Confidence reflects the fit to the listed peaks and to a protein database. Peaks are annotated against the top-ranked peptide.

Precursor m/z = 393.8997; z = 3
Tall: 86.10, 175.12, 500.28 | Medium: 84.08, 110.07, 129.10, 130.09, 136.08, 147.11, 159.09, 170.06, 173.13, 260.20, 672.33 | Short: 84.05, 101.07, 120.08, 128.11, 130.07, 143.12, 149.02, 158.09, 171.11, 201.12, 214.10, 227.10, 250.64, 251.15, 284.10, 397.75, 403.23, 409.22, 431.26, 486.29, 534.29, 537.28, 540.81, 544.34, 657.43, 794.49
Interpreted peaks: 84.05 -> immonium Q-NH3; 84.08 -> immonium K-NH3; 86.10 -> immonium L/I; 101.07 -> immonium Q; 110.07 -> immonium H; 129.10 -> y1-H2O; 130.09 -> y1-NH3; 143.12 -> GL-CO internal; 147.11 -> y1; 171.11 -> GL internal; 173.13 -> a2; 201.12 -> b2; 251.15 -> HL internal; 260.20 -> y2; 397.75 -> y7^2; 431.26 -> y4; 540.81 -> y10^2; 544.34 -> y5; 657.43 -> y6; 794.49 -> y7
Potential peptides:
* VTGQHLLNGLK | 0.99
Modifications: none | Molecular formula: C52H90N16O15 | Calculated mass: 1178.6772 Da | Explained intensity: 58% | Bonds covered: 8 of 10 | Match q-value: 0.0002 | Source protein: (S)-3-amino-2-methylpropionate transaminase (DPMN_032975, A0A9D4RIS5) | Species: Dreissena polymorpha | Measured neutral mass: 1178.677 Da | Order not fixed by the main ion series: G3-Q4, N8-G9

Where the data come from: Organism(s): Dreissena polymorpha. The sample was digested using trypsin. Run on Q Exactive.